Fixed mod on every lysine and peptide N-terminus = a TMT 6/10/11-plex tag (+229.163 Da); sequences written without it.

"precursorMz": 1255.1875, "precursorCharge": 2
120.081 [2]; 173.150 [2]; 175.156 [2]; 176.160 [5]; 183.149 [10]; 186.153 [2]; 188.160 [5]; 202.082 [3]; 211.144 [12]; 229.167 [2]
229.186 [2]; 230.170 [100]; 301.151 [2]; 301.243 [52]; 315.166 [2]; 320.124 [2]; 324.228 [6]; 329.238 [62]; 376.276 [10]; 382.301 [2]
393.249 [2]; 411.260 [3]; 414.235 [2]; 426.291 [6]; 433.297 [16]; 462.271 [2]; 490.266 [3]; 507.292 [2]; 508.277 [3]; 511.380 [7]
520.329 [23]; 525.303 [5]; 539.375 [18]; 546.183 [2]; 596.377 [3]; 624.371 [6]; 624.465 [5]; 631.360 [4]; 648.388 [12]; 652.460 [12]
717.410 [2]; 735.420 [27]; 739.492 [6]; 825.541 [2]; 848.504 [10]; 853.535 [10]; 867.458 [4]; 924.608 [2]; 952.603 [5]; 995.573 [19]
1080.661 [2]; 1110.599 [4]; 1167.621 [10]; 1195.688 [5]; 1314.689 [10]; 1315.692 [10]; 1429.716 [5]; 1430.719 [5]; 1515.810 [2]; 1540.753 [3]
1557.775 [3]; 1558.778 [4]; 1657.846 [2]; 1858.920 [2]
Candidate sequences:
  VPLLSNVQDFGDFLSQSGK [high]
PTMs: only the fixed ones
Formula: C108[13C]8H183N25[15N]2O34
Calculated mass: 2508.3630 Da
Share of listed intensity explained: 91%
Backbone bonds with an ion: 18 of 18
Order not fixed by the main ion series: none
Identified fragments:
imm F	120.081
int. PL-CO	183.149
int. SN	202.082
int. PL	211.144
whole tag	230.170
int. SNV	301.151
a1	301.243
int. LSN	315.166
int. DFG	320.124
int. PLL	324.228
b1	329.238
y1	376.276
int. PLLS	411.260
int. LSNV	414.235
b2	426.291
y2	433.297
a3	511.380
y3	520.329
int. PLLSN	525.303
b3	539.375
int. PLLSNV	624.371
a4	624.465
y4-NH3	631.360
y4	648.388
b4	652.460
y5-H2O	717.410
y5	735.420
b5	739.492
a6	825.541
y6	848.504
b6	853.535
a7	924.608
b7	952.603
y7	995.573
b8	1080.661
y8	1110.599
y9	1167.621
b9	1195.688
y10	1314.689
y10 isotope	1315.692
y11	1429.716
y11 isotope	1430.719
y12-NH3	1540.753
y12	1557.775
y12 isotope	1558.778

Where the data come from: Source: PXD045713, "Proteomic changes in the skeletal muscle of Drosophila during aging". The origin of the sample is Drosophila melanogaster. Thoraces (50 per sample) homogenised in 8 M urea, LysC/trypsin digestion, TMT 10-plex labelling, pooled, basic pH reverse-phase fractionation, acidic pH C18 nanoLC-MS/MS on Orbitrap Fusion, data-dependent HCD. Recorded for this sample: run type: fraction series; strain: w1118; material: thorax (skeletal muscle), male; mixed conditions: age 1 week and 8 weeks; fraction: 13. Enzyme used for proteolysis: trypsin. MS/MS on Orbitrap Fusion, fragmentation by HCD.